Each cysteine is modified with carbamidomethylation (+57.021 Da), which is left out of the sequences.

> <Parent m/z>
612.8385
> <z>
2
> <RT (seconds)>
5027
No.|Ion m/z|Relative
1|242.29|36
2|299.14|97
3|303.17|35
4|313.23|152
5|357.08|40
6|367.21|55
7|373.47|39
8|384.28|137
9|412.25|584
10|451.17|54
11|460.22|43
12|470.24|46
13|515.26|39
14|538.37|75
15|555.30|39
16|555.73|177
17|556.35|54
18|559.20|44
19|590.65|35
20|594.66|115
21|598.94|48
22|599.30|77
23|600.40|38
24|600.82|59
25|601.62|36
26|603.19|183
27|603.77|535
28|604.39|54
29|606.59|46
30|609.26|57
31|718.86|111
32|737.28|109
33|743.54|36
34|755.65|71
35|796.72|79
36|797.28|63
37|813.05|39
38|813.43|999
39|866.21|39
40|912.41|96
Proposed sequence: ALGAVPLPEAMR
Confidence: 90%
Other possibilities: none in contention
Modifications: none
Chemical formula: C54H93N15O15S
Theoretical neutral mass: 1223.6696 Da
Mass error: -5.9 ppm
Intensity explained: 58%
Backbone bonds with an ion: 4 of 11
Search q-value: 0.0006
Protein match: Pyruvate, water dikinase (AB1Y20_008811, A0AB34IRL0)
Protein positions: 467-478
Neutral mass: 1223.662 Da
Identified fragments: y7 813.43; b5 412.25; p-H2O++ 603.77; y5 603.19; b4 313.23; a5 384.28; y8 912.41; b3 242.29

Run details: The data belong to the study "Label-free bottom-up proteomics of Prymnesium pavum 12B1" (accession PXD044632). The sample under study is from Prymnesium parvum. The enzyme used for digestion was trypsin. Fragmentation was carried out by CID, with Orbitrap Fusion as the instrument. Fragment tolerance: 0.5 m/z.